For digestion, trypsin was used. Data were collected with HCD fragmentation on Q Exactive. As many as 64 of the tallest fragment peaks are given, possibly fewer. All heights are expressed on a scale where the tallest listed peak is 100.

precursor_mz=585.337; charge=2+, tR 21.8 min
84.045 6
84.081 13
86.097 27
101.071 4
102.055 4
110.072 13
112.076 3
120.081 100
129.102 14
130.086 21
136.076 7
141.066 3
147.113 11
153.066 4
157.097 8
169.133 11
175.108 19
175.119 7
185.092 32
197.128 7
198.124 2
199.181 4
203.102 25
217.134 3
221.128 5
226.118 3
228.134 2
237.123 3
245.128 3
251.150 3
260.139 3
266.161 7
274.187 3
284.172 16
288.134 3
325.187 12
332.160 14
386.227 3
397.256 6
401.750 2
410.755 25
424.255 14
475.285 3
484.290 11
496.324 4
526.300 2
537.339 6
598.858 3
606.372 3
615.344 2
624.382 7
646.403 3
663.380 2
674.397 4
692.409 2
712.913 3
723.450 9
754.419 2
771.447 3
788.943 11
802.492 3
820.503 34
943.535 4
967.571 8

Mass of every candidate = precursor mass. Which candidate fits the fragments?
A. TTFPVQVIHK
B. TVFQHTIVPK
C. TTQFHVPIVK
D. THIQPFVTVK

A = TTFPVQVIHK. Count the b and y ions that match: 11 for A, 1 for B, 4 for C and 1 for D.

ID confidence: confident, 99%
Peak assignments:
84.045	immonium Q-17
84.081	immonium K-17
86.097	immonium L/I
101.071	immonium Q
110.072	immonium H
120.081	immonium F
129.102	y1-18
130.086	y1-17
147.113	y1
169.133	int. PV-28
175.108	a2
185.092	b2-18
197.128	int. PV
203.102	b2
217.134	int. FP-28
228.134	int. VQ
245.128	int. FP
251.150	int. IH
266.161	y2-18
284.172	y2
325.187	int. PVQ
332.160	b3-18
397.256	y3
410.755	y7(2+)
424.255	int. PVQV
484.290	y8(2+)
496.324	y4
526.300	y9-17(2+)
537.339	int. PVQVI
624.382	y5
674.397	int. PVQVIH
723.450	y6
820.503	y7
967.571	y8